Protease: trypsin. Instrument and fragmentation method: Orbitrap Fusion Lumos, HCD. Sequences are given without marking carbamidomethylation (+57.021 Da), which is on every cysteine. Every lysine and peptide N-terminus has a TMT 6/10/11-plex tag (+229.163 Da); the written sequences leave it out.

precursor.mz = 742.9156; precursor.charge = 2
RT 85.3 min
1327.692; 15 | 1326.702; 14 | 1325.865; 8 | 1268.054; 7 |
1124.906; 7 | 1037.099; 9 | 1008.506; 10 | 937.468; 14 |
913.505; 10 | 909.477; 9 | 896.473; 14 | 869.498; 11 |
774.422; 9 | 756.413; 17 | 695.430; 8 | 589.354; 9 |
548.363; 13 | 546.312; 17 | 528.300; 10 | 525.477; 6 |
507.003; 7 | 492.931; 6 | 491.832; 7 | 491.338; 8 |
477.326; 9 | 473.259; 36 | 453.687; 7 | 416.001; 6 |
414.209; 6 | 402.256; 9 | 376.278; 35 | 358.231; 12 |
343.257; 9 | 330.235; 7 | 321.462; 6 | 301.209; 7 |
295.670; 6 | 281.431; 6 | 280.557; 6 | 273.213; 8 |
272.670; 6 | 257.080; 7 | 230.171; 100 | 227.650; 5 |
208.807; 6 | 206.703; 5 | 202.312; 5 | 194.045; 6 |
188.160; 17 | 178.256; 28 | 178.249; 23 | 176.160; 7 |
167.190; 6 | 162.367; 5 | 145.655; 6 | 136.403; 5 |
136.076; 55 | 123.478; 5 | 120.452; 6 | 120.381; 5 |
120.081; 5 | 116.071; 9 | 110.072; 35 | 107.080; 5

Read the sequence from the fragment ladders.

The precursor ion (m/z 742.9156, charge 2+) has a neutral mass of 1483.817 Da.

For the y series, read from the C-terminus and start from water plus a proton (19.018):
y1 376.278: +357.260 = K(+229.16)
y2 477.326: +101.048 = T
y3 548.363: +71.037 = A
y4 695.430: +147.067 = F
y ion 913.505: +218.075 = a mass that would fit A + M(+15.99), or M + S
Gap from the last y ion to MH+: 571.32 = an open gap

b series read N-terminus first; origin at a proton (1.007):
b1 358.231: +357.224 = Q with the terminal +229.16
b2 473.259: +115.028 = D
b ion 937.468: +464.209 = an open gap
b ion 1008.506: +71.038 = A
The gap from the last b ion to the whole peptide (MH+, less water) is 458.31, which corresponds to a mass that would fit K(+229.16) + T

Across the two ladders, b 473.259 to the complement of y 913.505: 99.07 = V

Sequence with mass gaps: QDV[gap 218.075]FATK.

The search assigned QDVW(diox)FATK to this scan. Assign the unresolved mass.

218.075: W(diox), 218.069 by calculation
The peptide's calculated mass is 1483.808 Da.

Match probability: 90%
Marked peaks: 120.081: F immonium; 230.171: tag ion; 330.235: a1; 358.231: b1; 376.278: y1; 473.259: b2; 477.326: y2; 548.363: y3; 695.430: y4; 896.473: y5-17; 909.477: a5; 913.505: y5; 937.468: b5; 1008.506: b6